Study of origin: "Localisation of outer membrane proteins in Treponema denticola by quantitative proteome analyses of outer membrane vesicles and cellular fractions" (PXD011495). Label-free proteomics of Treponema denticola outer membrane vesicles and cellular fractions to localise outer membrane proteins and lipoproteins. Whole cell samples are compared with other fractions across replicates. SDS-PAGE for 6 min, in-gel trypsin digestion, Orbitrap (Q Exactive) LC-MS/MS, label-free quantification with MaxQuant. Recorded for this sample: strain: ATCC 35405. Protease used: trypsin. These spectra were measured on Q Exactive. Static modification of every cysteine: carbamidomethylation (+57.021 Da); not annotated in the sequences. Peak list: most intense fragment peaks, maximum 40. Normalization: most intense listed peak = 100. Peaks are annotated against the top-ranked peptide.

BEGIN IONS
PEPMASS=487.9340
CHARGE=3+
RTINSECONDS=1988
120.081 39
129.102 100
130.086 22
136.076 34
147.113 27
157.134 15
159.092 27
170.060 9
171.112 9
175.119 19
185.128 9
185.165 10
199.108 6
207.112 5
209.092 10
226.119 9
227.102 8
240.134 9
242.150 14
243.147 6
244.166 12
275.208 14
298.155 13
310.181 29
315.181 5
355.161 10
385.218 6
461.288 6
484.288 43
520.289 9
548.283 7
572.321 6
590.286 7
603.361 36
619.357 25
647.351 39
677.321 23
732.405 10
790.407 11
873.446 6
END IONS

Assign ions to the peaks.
[(147.113, "y1 +K"), (275.208, "y2 +K"), (461.288, "y3 +W"), (484.288, "b4"), (647.351, "b5 +Y"), (873.446, "b7 +PE"), (129.102, "y1-H2O"), (130.086, "y1-NH3"), (572.321, "y4-NH3"), (185.165, "a2"), (619.357, "a5"), (355.161, "int. PEQ"), (385.218, "int. IRD"), (548.283, "int. IRDY"), (136.076, "immonium Y"), (159.092, "immonium W")]

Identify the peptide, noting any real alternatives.
VIRDYPEQWKK - 0.99